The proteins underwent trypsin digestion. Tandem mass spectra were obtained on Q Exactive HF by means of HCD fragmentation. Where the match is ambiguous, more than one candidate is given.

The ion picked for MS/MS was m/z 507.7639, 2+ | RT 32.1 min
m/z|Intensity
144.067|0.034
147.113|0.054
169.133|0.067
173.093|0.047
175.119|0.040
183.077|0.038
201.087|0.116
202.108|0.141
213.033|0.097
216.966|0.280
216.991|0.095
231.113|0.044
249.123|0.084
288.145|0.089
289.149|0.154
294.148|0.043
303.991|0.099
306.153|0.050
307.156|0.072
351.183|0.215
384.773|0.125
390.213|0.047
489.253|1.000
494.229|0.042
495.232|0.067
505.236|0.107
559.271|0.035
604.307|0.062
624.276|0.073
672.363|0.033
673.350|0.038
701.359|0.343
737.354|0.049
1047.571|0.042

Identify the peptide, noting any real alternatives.
1) EALPVDSAGR (0.99)

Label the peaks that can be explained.
175.12 (y1); 390.21 (y4); 505.24 (y5); 604.31 (y6); 701.36 (y7); 351.18 (y7^2); 201.09 (b2); 183.08 (b2-H2O); 173.09 (a2)

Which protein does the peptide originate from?
Protein ABHD14A (abhd14a, Q1LV46), residues 79 to 88.

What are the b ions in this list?
b2.